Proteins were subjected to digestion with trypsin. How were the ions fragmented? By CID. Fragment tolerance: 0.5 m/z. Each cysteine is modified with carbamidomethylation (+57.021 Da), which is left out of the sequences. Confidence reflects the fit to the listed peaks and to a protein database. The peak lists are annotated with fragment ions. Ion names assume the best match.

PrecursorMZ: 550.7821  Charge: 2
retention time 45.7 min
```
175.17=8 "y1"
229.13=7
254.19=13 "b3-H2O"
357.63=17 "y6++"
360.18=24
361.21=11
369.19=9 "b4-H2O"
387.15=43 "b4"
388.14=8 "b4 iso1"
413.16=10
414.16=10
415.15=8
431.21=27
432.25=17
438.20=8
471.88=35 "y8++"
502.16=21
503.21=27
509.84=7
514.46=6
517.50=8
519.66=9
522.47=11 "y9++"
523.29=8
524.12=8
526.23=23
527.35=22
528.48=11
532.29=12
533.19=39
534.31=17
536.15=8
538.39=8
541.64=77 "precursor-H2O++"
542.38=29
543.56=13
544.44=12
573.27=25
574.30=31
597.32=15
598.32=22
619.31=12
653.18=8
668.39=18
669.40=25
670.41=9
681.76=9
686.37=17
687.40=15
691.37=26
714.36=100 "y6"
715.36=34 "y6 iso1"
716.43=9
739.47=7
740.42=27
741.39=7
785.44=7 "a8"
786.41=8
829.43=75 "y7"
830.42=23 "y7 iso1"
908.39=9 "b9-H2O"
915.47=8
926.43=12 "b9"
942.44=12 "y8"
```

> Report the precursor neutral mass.
1099.550 Da, found by subtracting 1.00728 from the m/z and multiplying the difference by 2.

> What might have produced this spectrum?
1) GTIDPEEAIR (0.99)